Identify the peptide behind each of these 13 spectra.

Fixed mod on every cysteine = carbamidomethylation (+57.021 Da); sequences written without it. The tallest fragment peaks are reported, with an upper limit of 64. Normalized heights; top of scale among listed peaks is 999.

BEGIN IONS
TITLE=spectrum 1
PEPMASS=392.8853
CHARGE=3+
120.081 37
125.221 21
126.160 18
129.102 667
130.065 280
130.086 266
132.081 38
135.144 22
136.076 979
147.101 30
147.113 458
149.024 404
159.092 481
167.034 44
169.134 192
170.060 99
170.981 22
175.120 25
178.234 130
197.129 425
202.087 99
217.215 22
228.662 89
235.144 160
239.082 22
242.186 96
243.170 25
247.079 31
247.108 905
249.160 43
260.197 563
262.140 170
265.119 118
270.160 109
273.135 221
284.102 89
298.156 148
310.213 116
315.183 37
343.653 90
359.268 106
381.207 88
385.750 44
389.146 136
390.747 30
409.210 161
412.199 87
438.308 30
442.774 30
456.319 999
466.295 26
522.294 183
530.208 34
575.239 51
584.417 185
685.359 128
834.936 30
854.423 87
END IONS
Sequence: EYNWKPVLK (0.99)
Cleavages seen: 7 of 8
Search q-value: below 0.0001
Organism: Trichoplusia ni
Matched peaks: y1 147.113, y2 260.197, y3 359.268, y4 456.319, y4 2+ 228.662, y5 584.417, y6 2+ 385.750, y7 2+ 442.774, y1-H2O 129.102, y1-NH3 130.086, y2-H2O 242.186, y2-NH3 243.170, y4-H2O 438.308, b3-H2O 389.146, a2 265.119, int(PV-CO) 169.134, int(PV) 197.129, int(PVL) 310.213, int(WK) 315.183, Y immonium 136.076, W immonium 159.092

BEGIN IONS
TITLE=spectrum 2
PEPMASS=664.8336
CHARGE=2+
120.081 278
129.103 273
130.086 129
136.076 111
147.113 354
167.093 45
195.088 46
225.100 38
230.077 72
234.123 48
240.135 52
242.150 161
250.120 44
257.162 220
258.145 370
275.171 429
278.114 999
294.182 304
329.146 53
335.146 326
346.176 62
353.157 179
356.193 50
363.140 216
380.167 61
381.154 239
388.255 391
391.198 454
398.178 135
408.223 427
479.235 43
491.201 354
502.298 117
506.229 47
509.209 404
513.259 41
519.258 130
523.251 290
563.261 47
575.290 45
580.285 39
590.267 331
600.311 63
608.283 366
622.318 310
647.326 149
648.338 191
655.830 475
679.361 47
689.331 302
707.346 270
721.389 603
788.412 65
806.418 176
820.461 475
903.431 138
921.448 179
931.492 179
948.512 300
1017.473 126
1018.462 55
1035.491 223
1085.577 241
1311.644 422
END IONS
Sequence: EGGHQVVVDNFK (0.99)
Cleavages seen: 10 of 11
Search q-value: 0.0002
Organism: Trichoplusia ni
Matched peaks: y1 147.113, y2 294.182, y3 408.223, y4 523.251, y5 622.318, y6 721.389, y7 820.461, y8 948.512, y9 1085.577, y11 2+ 600.311, b4 381.154, b5 509.209, b6 608.283, b7 707.346, b8 806.418, b9 921.448, b10 1035.491, y1-H2O 129.103, y1-NH3 130.086, y3-NH3 391.198, y4-NH3 506.229, y8-NH3 931.492, b4-H2O 363.140, b5-H2O 491.201, b6-H2O 590.267, b7-H2O 689.331, b8-H2O 788.412, b9-H2O 903.431, b10-H2O 1017.473, b10-NH3 1018.462, a4 353.157, a6 580.285, precursor-H2O 2+ 655.830, int(GH-CO) 167.093, int(GH) 195.088, int(DN) 230.077, int(VDN) 329.146, int(GGHQ) 380.167, F immonium 120.081

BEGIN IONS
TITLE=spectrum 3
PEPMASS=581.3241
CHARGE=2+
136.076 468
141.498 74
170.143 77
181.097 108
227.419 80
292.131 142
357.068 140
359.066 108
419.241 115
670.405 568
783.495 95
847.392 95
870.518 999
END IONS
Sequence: YQSLPVWLR (0.90)
Cleavages seen: 3 of 8
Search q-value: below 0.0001
Organism: Trichoplusia ni
Matched peaks: y5 670.405, y6 783.495, y7 870.518, b2 292.131, Y immonium 136.076

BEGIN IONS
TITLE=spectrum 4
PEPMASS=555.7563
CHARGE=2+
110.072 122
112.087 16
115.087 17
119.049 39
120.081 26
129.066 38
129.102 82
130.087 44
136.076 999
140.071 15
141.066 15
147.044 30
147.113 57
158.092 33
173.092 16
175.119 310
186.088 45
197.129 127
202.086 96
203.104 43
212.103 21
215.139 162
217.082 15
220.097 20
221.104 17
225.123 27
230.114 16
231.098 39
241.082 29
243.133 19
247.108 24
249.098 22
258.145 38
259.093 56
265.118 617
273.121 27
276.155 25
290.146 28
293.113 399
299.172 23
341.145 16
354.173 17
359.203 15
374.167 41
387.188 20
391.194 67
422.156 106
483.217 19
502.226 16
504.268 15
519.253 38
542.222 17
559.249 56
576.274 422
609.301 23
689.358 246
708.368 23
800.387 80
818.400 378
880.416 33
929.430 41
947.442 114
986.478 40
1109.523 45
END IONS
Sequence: YEEIGQTDR (0.99)
Cleavages seen: 8 of 8
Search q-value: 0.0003
Matched peaks: y1 175.119, y2 290.146, y3 391.194, y4 519.253, y5 576.274, y6 689.358, y7 818.400, y8 947.442, b2 293.113, b3 422.156, y1-NH3 158.092, y2-NH3 273.121, y3-NH3 374.167, y4-NH3 502.226, y5-NH3 559.249, y7-H2O 800.387, y8-H2O 929.430, a2 265.118, int(GQ) 186.088, int(QT-H2O) 212.103, int(EI-CO) 215.139, int(TD) 217.082, int(EI-H2O) 225.123, int(QT) 230.114, int(EE-CO) 231.098, int(EE-H2O) 241.082, int(EI) 243.133, int(EE) 259.093, int(IGQ) 299.172, R-NH3 immonium 112.087, Y immonium 136.076

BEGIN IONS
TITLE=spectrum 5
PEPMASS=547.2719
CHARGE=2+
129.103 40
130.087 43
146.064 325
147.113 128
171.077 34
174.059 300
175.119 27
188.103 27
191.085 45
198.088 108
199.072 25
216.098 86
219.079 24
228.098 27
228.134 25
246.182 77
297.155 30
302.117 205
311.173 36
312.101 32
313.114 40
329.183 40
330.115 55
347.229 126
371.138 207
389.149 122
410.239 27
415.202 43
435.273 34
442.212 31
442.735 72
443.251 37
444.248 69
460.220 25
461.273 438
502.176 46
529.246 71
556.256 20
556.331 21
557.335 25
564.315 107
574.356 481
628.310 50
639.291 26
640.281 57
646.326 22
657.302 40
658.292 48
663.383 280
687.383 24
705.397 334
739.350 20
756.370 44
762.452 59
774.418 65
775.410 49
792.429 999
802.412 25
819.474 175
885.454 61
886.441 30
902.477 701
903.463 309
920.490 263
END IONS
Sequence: [Acetyl]-MQSMINTVK (0.99)
Cleavages seen: 8 of 8
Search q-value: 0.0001
Organism: Trichoplusia ni
Matched peaks: y1 147.113, y2 246.182, y3 347.229, y4 461.273, y5 574.356, y6 705.397, y7 792.429, y8 920.490, b1 174.059, b2 302.117, b3 389.149, y1-H2O 129.103, y1-NH3 130.087, y4-NH3 444.248, y5-NH3 557.335, y6-H2O 687.383, y7-H2O 774.418, y7-NH3 775.410, y8-H2O 902.477, y8-NH3 903.463, b3-H2O 371.138, b4-H2O 502.176, a1 146.064, int(QS-CO) 188.103, int(SM-CO) 191.085, int(QS-H2O) 198.088, int(QS) 216.098, int(SM) 219.079, int(IN) 228.134, int(INT-H2O) 311.173, int(INT) 329.183, int(QSMI) 460.220

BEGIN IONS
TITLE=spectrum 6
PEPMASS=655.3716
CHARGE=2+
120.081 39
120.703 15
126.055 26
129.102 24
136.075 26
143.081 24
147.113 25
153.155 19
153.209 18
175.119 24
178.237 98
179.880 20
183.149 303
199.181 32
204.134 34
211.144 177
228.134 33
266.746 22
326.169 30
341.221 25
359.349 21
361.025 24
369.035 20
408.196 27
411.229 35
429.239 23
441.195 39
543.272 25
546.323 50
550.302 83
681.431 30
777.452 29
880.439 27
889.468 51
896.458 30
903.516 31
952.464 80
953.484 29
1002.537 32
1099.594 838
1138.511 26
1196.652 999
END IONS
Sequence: LPPLIEEKNEK (0.99)
Cleavages seen: 5 of 10
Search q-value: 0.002
Organism: Spodoptera frugiperda
Matched peaks: y1 147.113, y7 889.468, y8 1002.537, y9 1099.594, y9 2+ 550.302, y10 1196.652, b2 211.144, y1-H2O 129.102, b8-NH3 903.516, a2 183.149

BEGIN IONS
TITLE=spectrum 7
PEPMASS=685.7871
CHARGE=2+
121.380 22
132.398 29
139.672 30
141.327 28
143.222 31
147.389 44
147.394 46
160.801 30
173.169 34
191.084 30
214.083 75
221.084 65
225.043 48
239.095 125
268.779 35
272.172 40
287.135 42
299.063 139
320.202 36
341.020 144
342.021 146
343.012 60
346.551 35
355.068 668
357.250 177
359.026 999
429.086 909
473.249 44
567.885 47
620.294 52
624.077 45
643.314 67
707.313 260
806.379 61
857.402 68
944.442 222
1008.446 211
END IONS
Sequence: GSSMSDVSM[Oxidation]GGSPR (0.90)
Cleavages seen: 6 of 13
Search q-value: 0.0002
Organism: Trichoplusia ni
Matched peaks: y2 272.172, y5 473.249, y6 620.294, y7 707.313, y8 806.379, y10 1008.446, y7-CH4SO 643.314, y10-CH4SO 944.442, b3-H2O 214.083

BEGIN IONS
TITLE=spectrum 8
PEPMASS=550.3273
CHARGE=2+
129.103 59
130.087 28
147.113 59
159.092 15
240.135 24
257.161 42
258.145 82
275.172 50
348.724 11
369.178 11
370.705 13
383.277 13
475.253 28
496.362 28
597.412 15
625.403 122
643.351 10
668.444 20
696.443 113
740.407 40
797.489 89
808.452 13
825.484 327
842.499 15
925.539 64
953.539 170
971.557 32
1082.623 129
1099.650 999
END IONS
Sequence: RLLLEAEQK (0.99)
Cleavages seen: 6 of 8
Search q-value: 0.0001
Organism: Trichoplusia ni
Matched peaks: y1 147.113, y2 275.172, y4 475.253, b3 383.277, b4 496.362, b5 625.403, b6 696.443, b6 2+ 348.724, b7 825.484, b8 953.539, y1-H2O 129.103, y1-NH3 130.087, y2-H2O 257.161, y2-NH3 258.145, y8-H2O 925.539, b7-NH3 808.452, a5 597.412, a6 668.444, a7 797.489, precursor 1099.650

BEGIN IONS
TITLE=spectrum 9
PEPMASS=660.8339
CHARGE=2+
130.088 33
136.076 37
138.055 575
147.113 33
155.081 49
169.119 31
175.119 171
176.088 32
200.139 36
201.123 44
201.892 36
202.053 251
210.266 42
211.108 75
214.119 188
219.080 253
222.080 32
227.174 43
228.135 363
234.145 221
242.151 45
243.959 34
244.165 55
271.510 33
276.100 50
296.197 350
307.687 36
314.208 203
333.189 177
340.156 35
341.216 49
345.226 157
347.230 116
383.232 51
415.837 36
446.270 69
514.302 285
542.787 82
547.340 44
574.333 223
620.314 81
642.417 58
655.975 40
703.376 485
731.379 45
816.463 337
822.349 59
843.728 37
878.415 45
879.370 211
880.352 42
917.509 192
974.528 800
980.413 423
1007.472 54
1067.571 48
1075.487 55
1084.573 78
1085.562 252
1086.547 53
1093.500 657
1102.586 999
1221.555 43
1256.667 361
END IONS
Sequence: AM[Oxidation]QGTIEQLSAR (0.99)
Cleavages seen: 9 of 11
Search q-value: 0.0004
Matched peaks: y1 175.119, y3 333.189, y4 446.270, y5 574.333, y6 703.376, y7 816.463, y8 917.509, y9 974.528, y10 1102.586, b2 219.080, y10-H2O 1084.573, y10-NH3 1085.562, y10-H2O 2+ 542.787, b2-CH4SO 155.081, int(LS) 201.123, int(QL) 242.151, int(M[Oxidation]Q) 276.100

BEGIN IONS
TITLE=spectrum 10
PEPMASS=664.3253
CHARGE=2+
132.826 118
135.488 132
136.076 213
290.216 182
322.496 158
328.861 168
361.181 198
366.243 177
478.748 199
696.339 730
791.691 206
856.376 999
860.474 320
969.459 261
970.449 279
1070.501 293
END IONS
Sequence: GTVTLCPTHADR (0.90)
Cleavages seen: 5 of 11
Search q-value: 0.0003
Matched peaks: y3 361.181, y6 696.339, y7 856.376, y8 969.459, y9 1070.501

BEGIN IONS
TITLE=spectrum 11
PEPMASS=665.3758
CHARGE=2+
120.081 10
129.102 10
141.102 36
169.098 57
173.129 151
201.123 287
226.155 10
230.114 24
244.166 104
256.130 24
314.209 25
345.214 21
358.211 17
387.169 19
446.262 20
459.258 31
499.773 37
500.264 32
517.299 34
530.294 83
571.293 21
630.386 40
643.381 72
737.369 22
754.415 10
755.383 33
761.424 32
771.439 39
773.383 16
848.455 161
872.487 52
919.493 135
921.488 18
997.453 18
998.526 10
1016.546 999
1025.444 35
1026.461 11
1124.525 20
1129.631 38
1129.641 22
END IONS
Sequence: SLLPASMLATTPK (0.99)
Cleavages seen: 10 of 12
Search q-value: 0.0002
Organism: Trichoplusia ni
Matched peaks: y2 244.166, y3 345.214, y4 446.262, y5 517.299, y6 630.386, y7 761.424, y8 848.455, y9 919.493, y10 1016.546, y11 1129.631, b2 201.123, b3 314.209, y1-H2O 129.102, y2-H2O 226.155, y10-H2O 2+ 499.773, a2 173.129, int(PA-CO) 141.102, int(PA) 169.098, int(PAS) 256.130, int(PASM) 387.169, int(PASMLA) 571.293

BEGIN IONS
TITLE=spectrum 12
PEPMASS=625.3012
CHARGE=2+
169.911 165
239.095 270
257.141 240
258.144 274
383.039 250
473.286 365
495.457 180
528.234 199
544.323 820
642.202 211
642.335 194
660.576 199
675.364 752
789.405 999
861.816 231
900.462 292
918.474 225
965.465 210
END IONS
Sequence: SGSTQNMAANIR (0.90)
Cleavages seen: 4 of 11
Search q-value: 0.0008
Organism: Trichoplusia ni
Matched peaks: y4 473.286, y5 544.323, y6 675.364, y7 789.405

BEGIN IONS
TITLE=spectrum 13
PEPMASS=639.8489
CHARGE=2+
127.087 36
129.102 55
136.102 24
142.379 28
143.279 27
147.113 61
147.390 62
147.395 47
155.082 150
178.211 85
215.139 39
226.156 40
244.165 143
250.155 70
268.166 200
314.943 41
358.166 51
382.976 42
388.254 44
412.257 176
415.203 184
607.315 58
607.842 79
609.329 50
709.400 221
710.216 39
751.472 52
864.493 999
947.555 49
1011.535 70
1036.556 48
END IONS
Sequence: GPLM[Oxidation]PVQQPAPK (0.99)
Cleavages seen: 6 of 11
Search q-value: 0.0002
Matched peaks: y1 147.113, y2 244.165, y4 412.257, y8 864.493, y9 1011.535, b2 155.082, b3 268.166, b4 415.203, y1-H2O 129.102, y2-H2O 226.156, b3-H2O 250.155, a2 127.087

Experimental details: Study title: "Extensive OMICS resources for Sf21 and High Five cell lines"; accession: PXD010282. Organisms in this study: Spodoptera frugiperda and Trichoplusia ni. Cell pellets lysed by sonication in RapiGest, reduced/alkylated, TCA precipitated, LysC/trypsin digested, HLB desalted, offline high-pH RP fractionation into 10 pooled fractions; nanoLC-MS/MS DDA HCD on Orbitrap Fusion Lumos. Proteolytic enzyme: trypsin. The software merged each recognised isotope cluster into one peak at charge 1.